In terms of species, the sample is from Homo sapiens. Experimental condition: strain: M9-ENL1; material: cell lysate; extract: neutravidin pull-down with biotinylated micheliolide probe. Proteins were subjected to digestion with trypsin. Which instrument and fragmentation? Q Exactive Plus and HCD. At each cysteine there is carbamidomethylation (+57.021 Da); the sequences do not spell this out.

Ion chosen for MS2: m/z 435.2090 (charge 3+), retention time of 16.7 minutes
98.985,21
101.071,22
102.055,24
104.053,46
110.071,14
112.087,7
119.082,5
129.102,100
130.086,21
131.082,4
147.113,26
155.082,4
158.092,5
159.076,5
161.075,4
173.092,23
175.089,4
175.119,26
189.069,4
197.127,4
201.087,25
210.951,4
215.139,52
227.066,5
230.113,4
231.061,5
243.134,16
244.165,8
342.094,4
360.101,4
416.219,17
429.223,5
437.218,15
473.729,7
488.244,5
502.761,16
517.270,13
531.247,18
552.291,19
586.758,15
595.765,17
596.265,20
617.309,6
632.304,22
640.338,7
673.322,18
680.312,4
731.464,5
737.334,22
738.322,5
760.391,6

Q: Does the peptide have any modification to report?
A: No, nothing to report.

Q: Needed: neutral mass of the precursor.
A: (m/z − 1.00728) × 3 = 1302.605 Da.

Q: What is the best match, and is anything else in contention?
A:
1. LEDDAKDNQQK - very strong, 99%

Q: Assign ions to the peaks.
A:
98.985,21 [?]
101.071,22 [Imm-Q]
102.055,24 [Imm-E]
104.053,46 [?]
110.071,14 [?]
112.087,7 [?]
119.082,5 [?]
129.102,100 [y1-H2O]
130.086,21 [y1-NH3]
131.082,4 [?]
147.113,26 [y1]
155.082,4 [?]
158.092,5 [?]
159.076,5 [?]
161.075,4 [?]
173.092,23 [?]
175.089,4 [?]
175.119,26 [?]
189.069,4 [?]
197.127,4 [?]
201.087,25 [?]
210.951,4 [?]
215.139,52 [a2]
227.066,5 [?]
230.113,4 [?]
231.061,5 [?]
243.134,16 [b2]
244.165,8 [?]
342.094,4 [internal EDD-H2O]
360.101,4 [internal EDD]
416.219,17 [y7++]
429.223,5 [?]
437.218,15 [?]
473.729,7 [y8++]
488.244,5 [?]
502.761,16 [?]
517.270,13 [y4]
531.247,18 [y9++]
552.291,19 [?]
586.758,15 [y10-H2O++]
595.765,17 [y10++]
596.265,20 [y10++ isotope]
617.309,6 [?]
632.304,22 [y5]
640.338,7 [?]
673.322,18 [?]
680.312,4 [?]
731.464,5 [?]
737.334,22 [?]
738.322,5 [?]
760.391,6 [y6]